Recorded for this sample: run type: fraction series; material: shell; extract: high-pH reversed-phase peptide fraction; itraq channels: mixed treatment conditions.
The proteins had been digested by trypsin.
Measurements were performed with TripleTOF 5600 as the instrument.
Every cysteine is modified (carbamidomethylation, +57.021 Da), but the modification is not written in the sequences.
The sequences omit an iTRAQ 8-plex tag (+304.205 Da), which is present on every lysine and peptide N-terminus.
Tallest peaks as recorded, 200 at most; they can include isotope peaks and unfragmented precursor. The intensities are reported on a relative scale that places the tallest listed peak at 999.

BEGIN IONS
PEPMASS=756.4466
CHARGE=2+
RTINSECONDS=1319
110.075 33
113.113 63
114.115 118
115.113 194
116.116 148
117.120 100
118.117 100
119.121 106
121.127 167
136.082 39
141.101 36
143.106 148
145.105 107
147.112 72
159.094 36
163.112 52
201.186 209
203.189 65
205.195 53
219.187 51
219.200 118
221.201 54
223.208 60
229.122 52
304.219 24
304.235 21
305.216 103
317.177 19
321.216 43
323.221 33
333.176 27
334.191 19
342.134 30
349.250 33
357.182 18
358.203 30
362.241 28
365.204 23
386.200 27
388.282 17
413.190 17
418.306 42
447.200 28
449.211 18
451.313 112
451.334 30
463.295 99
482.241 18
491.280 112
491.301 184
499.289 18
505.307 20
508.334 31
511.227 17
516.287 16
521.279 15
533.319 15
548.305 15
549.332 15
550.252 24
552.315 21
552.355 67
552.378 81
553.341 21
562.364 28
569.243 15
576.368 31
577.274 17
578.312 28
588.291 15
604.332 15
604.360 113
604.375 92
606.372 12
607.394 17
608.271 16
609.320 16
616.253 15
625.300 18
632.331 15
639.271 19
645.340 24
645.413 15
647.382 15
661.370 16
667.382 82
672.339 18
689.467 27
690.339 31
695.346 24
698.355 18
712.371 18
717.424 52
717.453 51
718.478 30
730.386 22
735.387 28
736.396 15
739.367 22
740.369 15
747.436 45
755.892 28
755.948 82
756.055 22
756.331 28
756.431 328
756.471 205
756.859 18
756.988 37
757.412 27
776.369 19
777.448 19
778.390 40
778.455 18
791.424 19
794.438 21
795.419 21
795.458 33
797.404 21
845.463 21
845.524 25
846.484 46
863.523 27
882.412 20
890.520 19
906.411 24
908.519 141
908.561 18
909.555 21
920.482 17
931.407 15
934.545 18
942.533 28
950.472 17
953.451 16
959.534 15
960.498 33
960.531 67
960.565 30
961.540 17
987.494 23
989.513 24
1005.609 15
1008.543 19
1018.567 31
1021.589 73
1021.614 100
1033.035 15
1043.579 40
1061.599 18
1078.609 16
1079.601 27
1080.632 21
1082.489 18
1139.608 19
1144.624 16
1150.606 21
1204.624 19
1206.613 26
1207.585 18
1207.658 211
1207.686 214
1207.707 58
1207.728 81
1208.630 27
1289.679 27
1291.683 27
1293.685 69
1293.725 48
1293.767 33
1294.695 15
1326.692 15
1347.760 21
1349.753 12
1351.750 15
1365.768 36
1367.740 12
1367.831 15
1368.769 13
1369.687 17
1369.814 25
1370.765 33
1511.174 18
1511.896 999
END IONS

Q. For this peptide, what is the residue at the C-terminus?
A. K, lysine.

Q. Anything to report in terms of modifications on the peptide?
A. No modifications to list.

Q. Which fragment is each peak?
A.
* 113.11 = reporter ion
* 114.12 = reporter ion
* 115.11 = reporter ion
* 116.12 = reporter ion
* 117.12 = reporter ion
* 118.12 = reporter ion
* 119.12 = reporter ion
* 159.09 = imm W
* 451.31 = y1
* 463.30 = a1
* 491.30 = b1
* 552.36 = y2
* 576.37 = a2
* 604.38 = b2
* 667.38 = y3
* 689.47 = a3
* 717.45 = b3
* 747.44 = p-H2O 2+
* 795.46 = y4
* 845.52 = b4
* 890.52 = y5-H2O
* 908.52 = y5
* 942.53 = b5-H2O
* 960.53 = b5
* 961.54 = b5 isotope
* 1021.61 = y6
* 1043.58 = b6-H2O
* 1061.60 = b6
* 1511.90 = p

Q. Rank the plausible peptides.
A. WILQDTK, very strong

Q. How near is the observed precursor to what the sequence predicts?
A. Theoretical m/z = 756.4557, thus error = -12.1 ppm.